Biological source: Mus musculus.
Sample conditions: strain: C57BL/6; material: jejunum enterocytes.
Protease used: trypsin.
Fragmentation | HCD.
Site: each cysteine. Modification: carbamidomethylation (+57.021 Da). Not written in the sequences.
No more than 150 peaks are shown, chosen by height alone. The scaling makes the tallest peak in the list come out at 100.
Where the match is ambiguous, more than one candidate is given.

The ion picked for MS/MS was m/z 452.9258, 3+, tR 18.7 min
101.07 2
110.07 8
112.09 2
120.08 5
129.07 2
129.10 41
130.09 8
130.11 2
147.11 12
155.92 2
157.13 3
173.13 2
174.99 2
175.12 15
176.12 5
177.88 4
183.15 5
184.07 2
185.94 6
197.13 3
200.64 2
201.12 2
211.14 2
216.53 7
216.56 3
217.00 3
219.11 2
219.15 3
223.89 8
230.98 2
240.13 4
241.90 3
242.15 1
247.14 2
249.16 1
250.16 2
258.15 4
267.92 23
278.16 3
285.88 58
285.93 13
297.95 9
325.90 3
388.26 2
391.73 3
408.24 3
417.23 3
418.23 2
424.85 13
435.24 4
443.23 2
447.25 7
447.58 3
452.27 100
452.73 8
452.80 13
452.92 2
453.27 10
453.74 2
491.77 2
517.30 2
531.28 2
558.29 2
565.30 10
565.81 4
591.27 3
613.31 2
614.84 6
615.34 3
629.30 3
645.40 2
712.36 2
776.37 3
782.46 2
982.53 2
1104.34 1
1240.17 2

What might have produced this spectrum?
KVFAEHKEIQK [0.99]

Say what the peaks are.
  129.10 y1-H2O
  147.11 y1
  565.30 y9^2+
  110.07 H immonium
  130.09 y1-NH3
  447.25 precursor-NH3^3+
  614.84 y10^2+
  120.08 F immonium
  565.81 y9^2+ 13C
  258.15 y2-NH3
  391.73 y6^2+
  615.34 y10^2+ 13C
  447.58 precursor-NH3^3+ 13C
  101.07 Q immonium
  982.53 y8
  517.30 y4
  645.40 y5
  558.29 b5-NH3
  388.26 y3
  130.11 y1-H2O 13C
  712.36 b6
  491.77 y8^2+
  782.46 y6
  211.14 b2-NH3

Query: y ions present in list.
y1, y3, y4, y5, y6, y8, y9 and y10.

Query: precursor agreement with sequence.
The error is -0.4 ppm, given a calculated m/z of 452.9260.

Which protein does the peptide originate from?
Anterior gradient protein 2 homolog (Agr2, O88312), residues 89 to 99.